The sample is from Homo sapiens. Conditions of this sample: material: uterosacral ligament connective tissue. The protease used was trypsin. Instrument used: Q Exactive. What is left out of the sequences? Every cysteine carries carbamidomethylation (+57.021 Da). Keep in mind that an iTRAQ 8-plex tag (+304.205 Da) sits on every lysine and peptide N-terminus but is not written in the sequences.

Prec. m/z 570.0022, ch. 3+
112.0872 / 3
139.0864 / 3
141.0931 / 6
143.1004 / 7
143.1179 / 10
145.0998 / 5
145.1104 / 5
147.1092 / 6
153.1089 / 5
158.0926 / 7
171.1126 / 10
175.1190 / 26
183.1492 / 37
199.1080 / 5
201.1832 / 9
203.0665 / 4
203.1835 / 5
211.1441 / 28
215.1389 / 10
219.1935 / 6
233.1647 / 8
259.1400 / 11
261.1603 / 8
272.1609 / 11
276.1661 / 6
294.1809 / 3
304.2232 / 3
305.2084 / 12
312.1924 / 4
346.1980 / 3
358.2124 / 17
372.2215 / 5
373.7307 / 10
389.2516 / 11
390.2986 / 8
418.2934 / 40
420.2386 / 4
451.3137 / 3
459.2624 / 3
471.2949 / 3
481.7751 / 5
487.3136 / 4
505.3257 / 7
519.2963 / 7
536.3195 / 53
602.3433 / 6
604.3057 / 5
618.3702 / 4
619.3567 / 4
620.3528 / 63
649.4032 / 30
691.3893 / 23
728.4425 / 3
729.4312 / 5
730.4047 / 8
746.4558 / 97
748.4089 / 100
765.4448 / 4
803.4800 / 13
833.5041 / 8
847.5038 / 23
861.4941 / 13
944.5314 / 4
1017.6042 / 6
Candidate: LSDAGITPLFLTR
ID confidence: 99%
Modified residues: only the fixed ones
Molecular formula: C71[13C]7H130N19[15N]O22
Calculated monoisotopic mass: 1706.9874 Da
Precursor mass error: -1.5 ppm
Backbone bonds with an ion: 12 of 12
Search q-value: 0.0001
Protein's organism: Homo sapiens
Measured neutral mass: 1706.985 Da
Fragment ions:
112.0872 / 3 immonium R-NH3
139.0864 / 3 ?
141.0931 / 6 ?
143.1004 / 7 ?
143.1179 / 10 GI-CO internal
145.0998 / 5 ?
145.1104 / 5 ?
147.1092 / 6 ?
153.1089 / 5 ?
158.0926 / 7 y1-NH3+
171.1126 / 10 GI internal
175.1190 / 26 y1+
183.1492 / 37 PL-CO internal
199.1080 / 5 TP internal
201.1832 / 9 ?
203.0665 / 4 SD internal
203.1835 / 5 ?
211.1441 / 28 PL internal
215.1389 / 10 IT internal
219.1935 / 6 ?
233.1647 / 8 LF-CO internal
259.1400 / 11 y2-NH3+
261.1603 / 8 LF internal
272.1609 / 11 GIT internal
276.1661 / 6 y2+
294.1809 / 3 ITP-H2O internal
304.2232 / 3 ?
305.2084 / 12 ?
312.1924 / 4 ITP internal
346.1980 / 3 ?
358.2124 / 17 PLF internal
372.2215 / 5 y3-NH3+
373.7307 / 10 y6++
389.2516 / 11 y3+
390.2986 / 8 a1+
418.2934 / 40 b1+
420.2386 / 4 ?
451.3137 / 3 ?
459.2624 / 3 TPLF internal
471.2949 / 3 PLFL internal
481.7751 / 5 ?
487.3136 / 4 b2-H2O+
505.3257 / 7 b2+
519.2963 / 7 y4-NH3+
536.3195 / 53 y4+
602.3433 / 6 y11++
604.3057 / 5 ?
618.3702 / 4 ?
619.3567 / 4 ?
620.3528 / 63 b3+
649.4032 / 30 y5+
691.3893 / 23 b4+
728.4425 / 3 y6-H2O+
729.4312 / 5 y6-NH3+
730.4047 / 8 b5-H2O+
746.4558 / 97 y6+
748.4089 / 100 b5+
765.4448 / 4 ?
803.4800 / 13 ?
833.5041 / 8 a6+
847.5038 / 23 y7+
861.4941 / 13 b6+
944.5314 / 4 b7-H2O+
1017.6042 / 6 y9+